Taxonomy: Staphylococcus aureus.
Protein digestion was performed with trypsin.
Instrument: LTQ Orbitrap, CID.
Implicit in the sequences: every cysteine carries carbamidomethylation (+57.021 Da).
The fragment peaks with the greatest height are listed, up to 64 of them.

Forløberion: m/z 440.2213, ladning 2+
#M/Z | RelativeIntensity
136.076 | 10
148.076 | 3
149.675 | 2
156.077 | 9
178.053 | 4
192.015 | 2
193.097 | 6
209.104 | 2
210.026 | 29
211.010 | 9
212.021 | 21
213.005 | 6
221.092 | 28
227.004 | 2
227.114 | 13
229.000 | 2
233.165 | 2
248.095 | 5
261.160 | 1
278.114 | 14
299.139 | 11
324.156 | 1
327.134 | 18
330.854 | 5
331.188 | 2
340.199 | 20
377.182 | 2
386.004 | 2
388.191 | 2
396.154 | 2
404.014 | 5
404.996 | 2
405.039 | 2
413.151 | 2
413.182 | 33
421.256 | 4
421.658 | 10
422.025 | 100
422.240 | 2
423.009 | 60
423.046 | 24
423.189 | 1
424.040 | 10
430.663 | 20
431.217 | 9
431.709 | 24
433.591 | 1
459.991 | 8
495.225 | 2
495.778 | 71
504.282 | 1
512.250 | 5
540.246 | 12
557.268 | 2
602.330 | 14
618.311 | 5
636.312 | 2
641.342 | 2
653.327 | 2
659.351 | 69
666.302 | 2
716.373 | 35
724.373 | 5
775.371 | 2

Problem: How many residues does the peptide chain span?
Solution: 8 amino acid residues.

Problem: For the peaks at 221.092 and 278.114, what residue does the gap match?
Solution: Gap of 57.022 observed, consistent with residue mass 57.021 for glycine (G).

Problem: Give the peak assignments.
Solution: imm(Y) (136.076) | y_1 (156.077) | a_2 (193.097) | y_2-H2O (209.104) | b_2 (221.092) | y_2 (227.114) | b_3 (278.114) | y_3 (340.199) | int. GGYV (377.182) | y_4-H2O (421.256) | parent-H2O^2 (431.217) | parent-NH3^2 (431.709) | a_5 (512.250) | b_5 (540.246) | y_5 (602.330) | b_6 (653.327) | y_6 (659.351) | y_7 (716.373) | b_7 (724.373)

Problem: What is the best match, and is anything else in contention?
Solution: YGGYVLAH, 0.99

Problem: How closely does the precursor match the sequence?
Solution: Since the calculated m/z is 440.2216, the error works out to -0.7 ppm.